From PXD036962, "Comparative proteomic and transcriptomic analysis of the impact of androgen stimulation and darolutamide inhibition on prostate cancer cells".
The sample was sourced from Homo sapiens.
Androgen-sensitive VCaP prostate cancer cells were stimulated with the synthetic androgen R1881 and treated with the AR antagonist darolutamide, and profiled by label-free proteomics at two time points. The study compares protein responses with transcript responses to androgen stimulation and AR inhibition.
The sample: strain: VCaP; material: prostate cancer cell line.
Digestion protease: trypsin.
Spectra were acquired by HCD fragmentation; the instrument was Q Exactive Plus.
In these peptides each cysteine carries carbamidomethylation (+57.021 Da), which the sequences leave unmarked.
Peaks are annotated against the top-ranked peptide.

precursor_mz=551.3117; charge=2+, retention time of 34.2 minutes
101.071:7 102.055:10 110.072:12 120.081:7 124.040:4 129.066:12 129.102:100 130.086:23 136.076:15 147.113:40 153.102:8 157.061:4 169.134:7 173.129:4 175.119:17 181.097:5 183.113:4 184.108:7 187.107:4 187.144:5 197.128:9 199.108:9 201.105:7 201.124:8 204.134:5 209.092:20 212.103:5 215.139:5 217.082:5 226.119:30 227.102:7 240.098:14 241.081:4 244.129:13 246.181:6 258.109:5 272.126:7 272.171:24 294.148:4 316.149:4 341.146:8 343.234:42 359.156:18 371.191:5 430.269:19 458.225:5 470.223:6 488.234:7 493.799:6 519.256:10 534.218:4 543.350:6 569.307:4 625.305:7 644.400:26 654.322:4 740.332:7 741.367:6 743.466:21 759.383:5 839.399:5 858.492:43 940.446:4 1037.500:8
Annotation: {"y1-H2O": 129.10, "y8": 858.49, "y3": 343.23, "y1": 147.11, "b2-H2O": 226.12, "y6": 644.40, "y1-NH3": 130.09, "y7": 743.47, "y4": 430.27, "b3": 359.16, "b2": 244.13, "PV internal": 197.13, "b3-H2O": 341.15, "VT internal": 201.12, "b2-NH3": 227.10, "PV-CO internal": 169.13, "y5": 543.35, "y9++": 493.80, "y2": 246.18, "b7-H2O++": 371.19, "TL internal": 215.14, "TL-CO internal": 187.14, "b7": 759.38, "b4": 458.23, "VT-H2O internal": 183.11, "DVT internal": 316.15, "VT-CO internal": 173.13}
Sequences that fit: {"DKDVTLSPVK": "99%"}
Modifications: none
Calculated mass: 1100.6077 Da
Explained intensity: 61%
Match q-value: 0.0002
Source protein: Biorientation of chromosomes in cell division protein 1-like 1 (BOD1L1, Q8NFC6)
Residues: 1525-1534
Protein's organism: Homo sapiens
Stretches of unproven order: none
Further peaks fit a co-eluting peptide: EQEPMPTVDSHEPR (3+, m/z 551.25): y1 175.12, b2 258.11, y2 272.17, y5 625.31, y6 740.33, y7 839.40, y8 940.45, y9 1037.50